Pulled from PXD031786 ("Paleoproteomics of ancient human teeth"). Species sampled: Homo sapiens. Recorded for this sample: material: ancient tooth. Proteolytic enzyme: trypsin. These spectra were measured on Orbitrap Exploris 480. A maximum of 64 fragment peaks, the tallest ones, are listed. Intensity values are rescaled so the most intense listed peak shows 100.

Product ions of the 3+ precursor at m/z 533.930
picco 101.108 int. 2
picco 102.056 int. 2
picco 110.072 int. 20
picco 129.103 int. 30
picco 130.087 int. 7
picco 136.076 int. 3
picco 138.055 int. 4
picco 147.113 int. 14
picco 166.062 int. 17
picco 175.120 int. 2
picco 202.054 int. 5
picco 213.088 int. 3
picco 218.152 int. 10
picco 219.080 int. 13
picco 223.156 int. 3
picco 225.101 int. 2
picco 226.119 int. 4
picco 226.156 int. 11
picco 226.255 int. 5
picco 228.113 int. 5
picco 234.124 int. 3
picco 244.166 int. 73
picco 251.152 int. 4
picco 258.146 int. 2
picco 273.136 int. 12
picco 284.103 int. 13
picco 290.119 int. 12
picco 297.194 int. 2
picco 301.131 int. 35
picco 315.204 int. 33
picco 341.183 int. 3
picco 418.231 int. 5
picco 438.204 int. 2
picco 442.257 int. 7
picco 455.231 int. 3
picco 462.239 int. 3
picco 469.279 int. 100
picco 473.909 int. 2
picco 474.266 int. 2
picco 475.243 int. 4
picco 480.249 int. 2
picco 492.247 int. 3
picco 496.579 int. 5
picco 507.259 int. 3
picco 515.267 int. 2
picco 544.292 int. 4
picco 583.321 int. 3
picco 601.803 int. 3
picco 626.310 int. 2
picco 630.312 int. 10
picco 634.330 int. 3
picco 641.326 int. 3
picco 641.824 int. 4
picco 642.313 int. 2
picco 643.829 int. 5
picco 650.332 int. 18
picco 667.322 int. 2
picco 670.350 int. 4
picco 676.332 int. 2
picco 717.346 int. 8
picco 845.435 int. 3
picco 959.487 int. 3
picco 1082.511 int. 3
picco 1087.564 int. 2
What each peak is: y1 +K = 147.113, y2 +A = 218.152, y4 +AE = 418.231, y6 +PD = 630.312, y7 +S = 717.346, y8 +K = 845.435, y9 +N = 959.487, y9++ = 480.249, y10 +K = 1087.564, y10++ = 544.292, y11++ +D = 601.803, y12++ +P = 650.332, b2 +YH = 301.131, y1-H2O = 129.103, y1-NH3 = 130.087, y12-H2O++ = 641.326, y12-NH3++ = 641.824, a2 = 273.136, PDK internal = 341.183, PDKNK internal = 583.321, PDKNKS internal = 670.350, K immonium = 101.108, E immonium = 102.056, H immonium = 110.072, Y immonium = 136.076
Proposed peptides:
- YHPDKNKSPDAEAK: confident
Chemical formula: C69H106N20O24
Backbone bonds with an ion: 10 of 13
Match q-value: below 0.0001
Residues whose order the peaks leave open: Y1-H2, P9-D10, A11-E12